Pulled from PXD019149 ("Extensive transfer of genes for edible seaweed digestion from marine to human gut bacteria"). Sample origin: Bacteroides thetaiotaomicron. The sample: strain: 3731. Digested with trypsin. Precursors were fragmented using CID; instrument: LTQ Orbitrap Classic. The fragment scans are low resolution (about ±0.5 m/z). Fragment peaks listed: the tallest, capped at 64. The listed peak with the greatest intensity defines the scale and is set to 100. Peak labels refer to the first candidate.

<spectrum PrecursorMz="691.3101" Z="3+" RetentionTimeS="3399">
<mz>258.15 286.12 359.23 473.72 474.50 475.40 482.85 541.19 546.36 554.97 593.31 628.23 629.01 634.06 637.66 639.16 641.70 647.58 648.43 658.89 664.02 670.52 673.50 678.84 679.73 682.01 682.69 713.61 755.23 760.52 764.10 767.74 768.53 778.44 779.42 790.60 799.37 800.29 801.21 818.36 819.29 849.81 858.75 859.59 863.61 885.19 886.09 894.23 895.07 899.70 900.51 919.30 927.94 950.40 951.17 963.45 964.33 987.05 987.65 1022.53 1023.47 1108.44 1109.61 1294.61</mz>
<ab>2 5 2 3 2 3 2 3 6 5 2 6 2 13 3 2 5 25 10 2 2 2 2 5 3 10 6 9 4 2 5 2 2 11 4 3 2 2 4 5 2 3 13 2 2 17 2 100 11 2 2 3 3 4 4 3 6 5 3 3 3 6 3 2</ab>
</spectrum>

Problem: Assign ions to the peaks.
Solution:
475.40 → y4
546.36 → y5 +A
778.44 → y7 +MT
964.33 → y8 +W
858.75 → y14++
894.23 → y15++ +A
987.05 → y16++ +W
286.12 → b2 +VW
1108.44 → b9
554.97 → b9++
1294.61 → b10 +W
713.61 → b11++ +M
764.10 → b12++ +T
863.61 → b14++ +AQ
927.94 → b15++ +E
963.45 → b16++ +A
885.19 → y15-H2O++
541.19 → b5-H2O
647.58 → y6 or b10++
779.42 → y7 iso1
1109.61 → b9 iso1

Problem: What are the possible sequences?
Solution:
- VWADSDRDYWMTAQEAK, 99%

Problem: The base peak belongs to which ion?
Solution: At m/z 894.23 the ion is y15++, which denotes the last 15 residues (ADSDRDYWMTAQEAK), charge 2+.